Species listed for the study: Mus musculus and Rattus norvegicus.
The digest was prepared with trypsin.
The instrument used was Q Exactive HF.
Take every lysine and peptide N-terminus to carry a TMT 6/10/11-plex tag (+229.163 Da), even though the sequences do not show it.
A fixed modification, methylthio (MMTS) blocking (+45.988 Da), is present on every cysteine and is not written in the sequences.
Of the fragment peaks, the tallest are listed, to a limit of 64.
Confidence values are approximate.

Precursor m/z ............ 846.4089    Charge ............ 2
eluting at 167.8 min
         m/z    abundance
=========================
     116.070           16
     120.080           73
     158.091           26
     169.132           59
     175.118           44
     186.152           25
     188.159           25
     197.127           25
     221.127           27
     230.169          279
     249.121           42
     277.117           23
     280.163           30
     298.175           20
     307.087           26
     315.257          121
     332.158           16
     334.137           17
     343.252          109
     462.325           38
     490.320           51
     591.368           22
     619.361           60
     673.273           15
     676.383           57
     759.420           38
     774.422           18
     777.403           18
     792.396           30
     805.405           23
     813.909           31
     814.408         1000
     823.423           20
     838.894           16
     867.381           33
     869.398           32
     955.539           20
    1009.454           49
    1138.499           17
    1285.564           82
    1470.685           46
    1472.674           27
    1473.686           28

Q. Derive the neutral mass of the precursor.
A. 1690.803 Da, obtained as 2 × (m/z − 1.00728).

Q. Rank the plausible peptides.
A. IFEGM[Oxidation]PVTFTCR
Estimated confidence: 99%

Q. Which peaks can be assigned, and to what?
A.
* 120.080 = immonium F
* 158.091 = y1-NH3
* 175.118 = y1
* 230.169 = cleaved tag
* 280.163 = int. PVT-H2O
* 298.175 = int. PVT
* 307.087 = y2-NH3
* 315.257 = a1
* 334.137 = int. FEG
* 343.252 = b1
* 462.325 = a2
* 490.320 = b2
* 591.368 = a3
* 619.361 = b3
* 673.273 = y5
* 676.383 = b4
* 759.420 = b5-CH4SO
* 805.405 = b5-H2O
* 814.408 = prec-CH4SO²⁺
* 823.423 = b5
* 869.398 = y7
* 955.539 = b7-CH4SO
* 1009.454 = y9-CH4SO
* 1138.499 = y10-CH4SO
* 1285.564 = y11-CH4SO

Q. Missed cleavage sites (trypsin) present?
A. No missed sites.